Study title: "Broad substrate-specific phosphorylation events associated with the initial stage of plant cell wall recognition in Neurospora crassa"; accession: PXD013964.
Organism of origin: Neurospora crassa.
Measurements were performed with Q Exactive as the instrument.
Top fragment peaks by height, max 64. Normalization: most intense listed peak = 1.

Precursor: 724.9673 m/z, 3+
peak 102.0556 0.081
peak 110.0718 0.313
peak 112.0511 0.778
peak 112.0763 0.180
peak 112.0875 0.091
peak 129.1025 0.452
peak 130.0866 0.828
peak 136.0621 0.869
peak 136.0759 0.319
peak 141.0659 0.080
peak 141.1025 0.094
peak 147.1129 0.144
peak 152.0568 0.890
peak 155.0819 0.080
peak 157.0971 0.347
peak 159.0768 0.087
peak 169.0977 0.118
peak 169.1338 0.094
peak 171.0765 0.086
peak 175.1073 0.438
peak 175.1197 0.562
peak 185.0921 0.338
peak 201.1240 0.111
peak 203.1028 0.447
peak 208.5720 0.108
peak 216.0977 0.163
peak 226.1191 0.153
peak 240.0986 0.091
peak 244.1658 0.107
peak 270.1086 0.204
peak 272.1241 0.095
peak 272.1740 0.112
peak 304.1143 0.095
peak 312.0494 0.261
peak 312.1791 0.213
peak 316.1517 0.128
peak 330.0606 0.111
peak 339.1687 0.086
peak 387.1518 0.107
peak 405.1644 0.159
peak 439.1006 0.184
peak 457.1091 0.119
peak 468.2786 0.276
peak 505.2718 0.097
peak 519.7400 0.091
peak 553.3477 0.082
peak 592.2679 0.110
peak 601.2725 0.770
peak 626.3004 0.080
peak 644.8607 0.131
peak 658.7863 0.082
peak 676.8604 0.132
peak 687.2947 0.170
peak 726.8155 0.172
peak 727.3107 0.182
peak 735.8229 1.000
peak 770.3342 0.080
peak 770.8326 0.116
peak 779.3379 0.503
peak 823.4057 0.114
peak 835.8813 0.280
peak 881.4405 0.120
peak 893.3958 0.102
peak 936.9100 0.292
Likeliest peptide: TTSDLSPGDYS[Phospho]AGEEDRHR
Reliability: 99%
Modified residues: phosphorylation on S11
Molecular formula: C84H130N27O39P
Monoisotopic mass: 2171.8757 Da
Precursor mass error: +2.0 ppm
Neutral mass: 2171.880 Da
Peaks accounted for: E immonium at 102.06; H immonium at 110.07; R-NH3 immonium at 112.09; Y immonium at 136.08; internal PG at 155.08; a2 at 175.11; y1 at 175.12; b2-H2O at 185.09; internal LS at 201.12; b2 at 203.10; internal PGD at 270.11; b3-H2O at 272.12; internal TSD at 304.11; y2 at 312.18; internal SDL at 316.15; b4-H2O at 387.15; b4 at 405.16; y3 at 468.28; y9-H3PO4 2+ at 519.74; y10-H3PO4 2+ at 601.27; y11-H3PO4 2+ at 658.79; y12-H3PO4 2+ at 687.29; y13-H3PO4 2+ at 735.82; y14-H3PO4 2+ at 779.34; y15-H3PO4 2+ at 835.88; y16-H3PO4 2+ at 893.40; y17-H3PO4 2+ at 936.91